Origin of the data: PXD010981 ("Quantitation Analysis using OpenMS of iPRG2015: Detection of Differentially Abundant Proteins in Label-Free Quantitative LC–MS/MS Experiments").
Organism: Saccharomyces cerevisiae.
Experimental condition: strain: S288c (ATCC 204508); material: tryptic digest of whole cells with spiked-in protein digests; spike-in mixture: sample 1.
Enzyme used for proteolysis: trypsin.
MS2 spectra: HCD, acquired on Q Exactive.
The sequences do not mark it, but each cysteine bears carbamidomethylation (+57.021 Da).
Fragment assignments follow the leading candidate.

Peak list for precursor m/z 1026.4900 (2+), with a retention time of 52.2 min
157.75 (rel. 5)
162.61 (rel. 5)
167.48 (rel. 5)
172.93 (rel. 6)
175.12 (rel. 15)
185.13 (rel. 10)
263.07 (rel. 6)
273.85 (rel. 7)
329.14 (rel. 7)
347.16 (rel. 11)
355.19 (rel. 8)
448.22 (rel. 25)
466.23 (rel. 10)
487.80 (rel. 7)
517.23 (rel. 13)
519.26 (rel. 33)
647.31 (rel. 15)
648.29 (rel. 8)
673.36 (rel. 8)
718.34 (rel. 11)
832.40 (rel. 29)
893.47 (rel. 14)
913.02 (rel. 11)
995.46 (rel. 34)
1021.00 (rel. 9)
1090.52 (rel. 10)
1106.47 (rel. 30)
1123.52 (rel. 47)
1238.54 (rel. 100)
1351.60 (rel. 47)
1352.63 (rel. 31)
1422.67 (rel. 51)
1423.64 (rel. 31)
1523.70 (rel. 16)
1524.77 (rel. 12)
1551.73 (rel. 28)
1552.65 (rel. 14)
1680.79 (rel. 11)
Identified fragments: y1 (175.12), b2 (185.13), QEA internal (329.14), y3 (347.16), y4 (448.22), y5 (519.26), y6 (647.31), y7 (718.34), y8 (832.40), y9 (995.46), y10-NH3 (1106.47), y10 (1123.52), y11 (1238.54), y13 (1422.67), y14 (1551.73)
Plausible peptides:
1. IATSQEAIDQYNAQATGDR: very likely
Calculated monoisotopic mass: 2050.9556 Da
Mass error: +4.8 ppm
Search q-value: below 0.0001
Precursor neutral mass: 2050.965 Da
Order not fixed by the main ion series: I1-A2, T3-Q5, A7-I8, G17-D18